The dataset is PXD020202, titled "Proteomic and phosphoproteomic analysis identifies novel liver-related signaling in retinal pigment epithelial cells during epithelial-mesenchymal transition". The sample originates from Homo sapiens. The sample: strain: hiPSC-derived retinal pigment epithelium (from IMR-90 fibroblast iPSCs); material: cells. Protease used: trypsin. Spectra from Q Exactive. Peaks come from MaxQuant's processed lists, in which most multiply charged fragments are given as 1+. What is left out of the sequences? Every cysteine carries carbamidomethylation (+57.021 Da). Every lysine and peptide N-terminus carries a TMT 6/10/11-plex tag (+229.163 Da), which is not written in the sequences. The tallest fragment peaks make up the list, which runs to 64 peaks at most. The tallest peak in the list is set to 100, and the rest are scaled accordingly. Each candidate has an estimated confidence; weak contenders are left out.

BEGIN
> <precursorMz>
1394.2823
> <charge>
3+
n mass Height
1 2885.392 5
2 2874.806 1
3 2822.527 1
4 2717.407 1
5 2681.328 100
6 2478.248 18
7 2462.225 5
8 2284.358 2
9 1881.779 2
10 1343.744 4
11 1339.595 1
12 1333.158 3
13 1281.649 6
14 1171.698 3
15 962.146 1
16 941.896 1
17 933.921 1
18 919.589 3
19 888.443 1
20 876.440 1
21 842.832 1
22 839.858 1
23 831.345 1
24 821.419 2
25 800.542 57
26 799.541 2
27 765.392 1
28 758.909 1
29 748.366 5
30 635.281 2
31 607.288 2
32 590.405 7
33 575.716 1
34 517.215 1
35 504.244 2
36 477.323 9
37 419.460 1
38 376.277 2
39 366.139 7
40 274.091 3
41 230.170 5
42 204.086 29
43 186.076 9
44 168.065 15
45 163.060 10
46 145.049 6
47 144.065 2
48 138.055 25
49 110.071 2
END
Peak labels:
mz,ion
376.28,y1
477.32,y2
590.41,y3
800.54,y5
1171.70,y8
1343.74,y10
504.24,b2
635.28,b3
748.37,b4
839.86,b13++
919.59,y6-H2O
831.35,b13-NH3++
607.29,a3
138.06,HexNAc fragment oxonium
144.07,HexNAc fragment oxonium
168.07,HexNAc-2H2O oxonium
186.08,HexNAc-H2O oxonium
204.09,HexNAc oxonium
366.14,HexHexNAc oxonium
962.15,Y2+++
2478.25,Y0
2681.33,Y1
110.07,imm H
230.17,tag ion
Proposed sequence: CNMIN(HexNAc2Hex8)GTDGDSFHPLITK
Estimated confidence: probable
Modifications: an N-glycan of composition HexNAc2Hex8 on N5
Elemental formula: C165[13C]8H280N28[15N]2O83S2
Intensity explained: 83%
Protein: Lysosome membrane protein 2 (SCARB2, Q14108)
Protein's organism: Homo sapiens
Precursor neutral mass: 4179.825 Da
Stretches of unproven order: C1-N2, N5-D8, G9-D10, S11-H13, P14-L15